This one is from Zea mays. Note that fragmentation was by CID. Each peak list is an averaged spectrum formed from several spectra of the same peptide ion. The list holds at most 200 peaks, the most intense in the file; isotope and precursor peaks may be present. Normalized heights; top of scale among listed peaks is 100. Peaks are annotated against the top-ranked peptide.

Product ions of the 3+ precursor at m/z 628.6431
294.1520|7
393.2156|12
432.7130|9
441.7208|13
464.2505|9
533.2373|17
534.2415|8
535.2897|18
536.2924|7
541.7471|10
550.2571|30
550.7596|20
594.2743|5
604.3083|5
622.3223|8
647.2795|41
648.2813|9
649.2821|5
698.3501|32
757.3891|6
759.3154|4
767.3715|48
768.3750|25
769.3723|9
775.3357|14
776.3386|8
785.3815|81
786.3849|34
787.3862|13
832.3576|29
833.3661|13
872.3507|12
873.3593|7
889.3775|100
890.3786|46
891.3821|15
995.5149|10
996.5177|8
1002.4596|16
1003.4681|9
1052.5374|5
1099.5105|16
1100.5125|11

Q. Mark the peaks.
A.
m/z 294.1520: b3
m/z 393.2156: b4
m/z 432.7130: b9-H2O^2
m/z 441.7208: b9^2
m/z 464.2505: b5
m/z 533.2373: y4
m/z 534.2415: y4 13C
m/z 535.2897: b6
m/z 536.2924: b6 13C
m/z 541.7471: y10-NH3^2
m/z 550.2571: y10^2
m/z 550.7596: y10^2 13C
m/z 647.2795: y5
m/z 648.2813: y5 13C
m/z 649.2821: y5 13C2
m/z 698.3501: b7
m/z 757.3891: a8
m/z 767.3715: b8-H2O
m/z 768.3750: b8-H2O 13C
m/z 769.3723: b8-H2O 13C2
m/z 775.3357: y6
m/z 776.3386: y6 13C
m/z 785.3815: b8
m/z 786.3849: b8 13C
m/z 787.3862: b8 13C2
m/z 832.3576: y7
m/z 833.3661: y7 13C
m/z 872.3507: y8-NH3
m/z 873.3593: y8-NH3 13C
m/z 889.3775: y8
m/z 890.3786: y8 13C
m/z 891.3821: y8 13C2
m/z 995.5149: b10
m/z 996.5177: b10 13C
m/z 1002.4596: y9
m/z 1003.4681: y9 13C
m/z 1052.5374: b11
m/z 1099.5105: y10
m/z 1100.5125: y10 13C

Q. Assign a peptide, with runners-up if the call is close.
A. {"GVHVAAYSPLGGQNWDGR": "99%"}